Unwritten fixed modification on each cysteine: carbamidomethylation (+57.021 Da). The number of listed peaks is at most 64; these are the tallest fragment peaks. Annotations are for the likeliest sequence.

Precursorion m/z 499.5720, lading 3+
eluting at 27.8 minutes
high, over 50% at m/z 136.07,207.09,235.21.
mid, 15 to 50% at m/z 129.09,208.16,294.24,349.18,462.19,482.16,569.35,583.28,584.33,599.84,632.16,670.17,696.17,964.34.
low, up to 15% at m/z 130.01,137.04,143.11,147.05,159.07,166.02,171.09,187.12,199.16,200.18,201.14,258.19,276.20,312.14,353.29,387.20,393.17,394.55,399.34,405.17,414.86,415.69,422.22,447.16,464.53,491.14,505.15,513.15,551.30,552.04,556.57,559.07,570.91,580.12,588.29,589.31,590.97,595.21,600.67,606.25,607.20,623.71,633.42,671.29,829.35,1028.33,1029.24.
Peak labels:
- 147.05: y1 +K
- 294.24: y2 +M(ox)
- 422.22: y3 +Q
- 569.35: y4 +F
- 670.17: y5 +T
- 1028.33: y8 +NLM
- 632.16: y10^2 +PH
- 551.30: y4-18
- 207.09: a2
- 235.21: b2 or b4^2
- 405.17: y3-17 or b7-18^2
- 583.28: b5 or y9^2
- 136.07: Imm-Y
- 671.29: y5+i
- 1029.24: y8+i
Candidate peptides:
1. AYPHNLMTFQM(ox)K, firm
Mods: oxidation on M11 | Formula: C67H101N17O18S2 | Monoisotopic mass: 1495.6952 Da | Mass error: -0.7 ppm | Intensity explained: 43% | Bond coverage: 7 of 11 | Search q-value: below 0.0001 | Protein match: Translocating chain-associated membrane protein 1 (TRAM1, Q15629) | Residues: 155-166 | Protein's organism: Homo sapiens | Order not shown by the fragments: A1-Y2, P3-H4, N5-M7

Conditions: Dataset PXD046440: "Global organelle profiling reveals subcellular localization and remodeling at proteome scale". Species listed for the study: Homo sapiens and Human coronavirus OC43. The sample: strain: HEK293; material: cells. Peptides were generated by digestion with trypsin. Which instrument and fragmentation? Orbitrap Fusion Lumos and HCD. Fragment tolerance: 0.5 m/z.